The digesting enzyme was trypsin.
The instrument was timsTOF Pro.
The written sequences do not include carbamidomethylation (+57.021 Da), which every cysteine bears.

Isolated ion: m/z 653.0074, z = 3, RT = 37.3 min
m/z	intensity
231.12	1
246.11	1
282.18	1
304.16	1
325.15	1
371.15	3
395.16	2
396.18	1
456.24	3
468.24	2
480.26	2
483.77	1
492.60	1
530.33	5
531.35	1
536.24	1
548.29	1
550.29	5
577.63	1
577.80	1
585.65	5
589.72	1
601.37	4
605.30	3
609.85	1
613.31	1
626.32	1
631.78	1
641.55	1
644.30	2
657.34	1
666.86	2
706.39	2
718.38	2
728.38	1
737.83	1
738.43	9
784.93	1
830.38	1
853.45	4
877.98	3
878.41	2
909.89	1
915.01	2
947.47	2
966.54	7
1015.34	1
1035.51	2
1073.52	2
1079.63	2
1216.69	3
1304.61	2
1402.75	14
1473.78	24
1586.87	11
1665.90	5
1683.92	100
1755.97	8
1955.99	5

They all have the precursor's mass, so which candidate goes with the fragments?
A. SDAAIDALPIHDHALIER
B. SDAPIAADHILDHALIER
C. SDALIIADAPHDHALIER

Candidate B, SDAPIAADHILDHALIER. Matches (b and y ions) = 8 for A, 17 for B and 7 for C.

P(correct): 99%
Matched peaks: a3 246.11; int. API 282.18; y2 304.16; b4 371.15; y8++ 483.77; y4 530.33; y16+++ 585.65; y5 601.37; int. PIAADH 605.30; b7 626.32; y11-H2O++ 657.34; y13-H2O++ 728.38; y6 738.43; y14-H2O++ 784.93; y7 853.45; y16++ 877.98; b9 878.41; y8 966.54; y9 1079.63; y10 1216.69; y12 1402.75; y13 1473.78; y14 1586.87; y15-H2O 1665.90; y15 1683.92